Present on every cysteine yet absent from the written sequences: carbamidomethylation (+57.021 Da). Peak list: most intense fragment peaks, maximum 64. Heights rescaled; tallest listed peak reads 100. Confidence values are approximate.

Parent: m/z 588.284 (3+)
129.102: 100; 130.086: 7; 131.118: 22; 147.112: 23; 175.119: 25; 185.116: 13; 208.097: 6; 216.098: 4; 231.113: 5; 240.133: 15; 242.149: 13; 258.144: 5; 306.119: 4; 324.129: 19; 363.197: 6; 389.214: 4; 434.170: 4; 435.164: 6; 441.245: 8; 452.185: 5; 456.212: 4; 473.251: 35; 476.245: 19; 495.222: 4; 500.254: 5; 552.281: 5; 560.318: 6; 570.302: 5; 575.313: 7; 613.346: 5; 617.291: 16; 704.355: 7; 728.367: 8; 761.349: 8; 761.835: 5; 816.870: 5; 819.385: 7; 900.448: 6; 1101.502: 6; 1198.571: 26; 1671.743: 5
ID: IQGEHPGPQDEVSNQK (prob. 99%)
Chemical formula: C73H115N23O28; Calculated monoisotopic mass: 1761.8282 Da; Intensity explained: 54%; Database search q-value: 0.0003; Organism: Mus musculus; Measured neutral mass: 1761.830 Da; Stretches of unproven order: I1-Q2, G3-H5, P6-Q9, N14-Q15
Annotation:
m/z 129.102: y_1-18
m/z 1198.571: y_11
m/z 147.112: y_1
m/z 476.245: y_4
m/z 324.129: GEH internal
m/z 242.149: b_2
m/z 761.349: y_14^2+
m/z 130.086: y_1-17
m/z 704.355: y_6
m/z 819.385: y_7
m/z 575.313: y_5
m/z 258.144: y_2-17
m/z 816.870: y_15-17^2+
m/z 452.185: QGEH internal
m/z 495.222: PGPQD internal
m/z 389.214: y_3
m/z 306.119: GEH-18 internal

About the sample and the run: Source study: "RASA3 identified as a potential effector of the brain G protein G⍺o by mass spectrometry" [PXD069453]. The material is from Mus musculus. Sample details: material: whole brain lysate immunoprecipitate; treatment: anti-Gαo IP, GDP; dose: 100 µM nucleotide; extract: gel plug in-gel tryptic digest. enzyme=trypsin. The instrument used was Q Exactive Plus.